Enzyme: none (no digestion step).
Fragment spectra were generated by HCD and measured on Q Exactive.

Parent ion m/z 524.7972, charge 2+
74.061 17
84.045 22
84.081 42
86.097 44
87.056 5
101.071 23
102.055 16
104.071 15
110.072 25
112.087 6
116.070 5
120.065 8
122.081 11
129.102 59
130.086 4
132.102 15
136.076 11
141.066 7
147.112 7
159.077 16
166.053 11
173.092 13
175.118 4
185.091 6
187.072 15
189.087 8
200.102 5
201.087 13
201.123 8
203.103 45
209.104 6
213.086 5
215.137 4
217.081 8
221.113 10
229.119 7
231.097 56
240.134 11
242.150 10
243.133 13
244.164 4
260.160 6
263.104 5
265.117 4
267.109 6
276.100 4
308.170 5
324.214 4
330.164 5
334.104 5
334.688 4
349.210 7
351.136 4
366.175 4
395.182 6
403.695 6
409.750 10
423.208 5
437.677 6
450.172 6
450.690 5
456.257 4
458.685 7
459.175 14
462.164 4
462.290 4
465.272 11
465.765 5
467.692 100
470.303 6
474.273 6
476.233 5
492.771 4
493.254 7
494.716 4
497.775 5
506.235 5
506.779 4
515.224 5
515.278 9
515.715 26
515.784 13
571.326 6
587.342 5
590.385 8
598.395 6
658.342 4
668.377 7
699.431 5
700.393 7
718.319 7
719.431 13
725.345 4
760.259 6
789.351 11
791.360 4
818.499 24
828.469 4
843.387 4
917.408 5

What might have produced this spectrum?
TEVEKIKTT, near certain, 99%

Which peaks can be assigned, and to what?
b2 231.097, a2 203.103, L/I immonium 86.097, K-17 immonium 84.081, y7 818.499, E-18 immonium 84.045, a1 74.061, y1-18 102.055, y6 719.431, p-18^2+ 515.784, b8^2+ 465.272, y7^2+ 409.750, y2 221.113, y5 590.385, y1 120.065, b6 700.393, y3 349.210, y8^2+ 474.273, b3 330.164, y8-17^2+ 465.765, b2-18 213.086, b7 828.469, y4 462.290, b8-18^2+ 456.257
Likely interfering peptide: GEM[Oxidation]QKQAQL, charge 2, m/z 524.76; its peaks: y1 132.102, b2 187.072, y2 260.160, b3 334.104, b4 462.164, b6 718.319, b7 789.351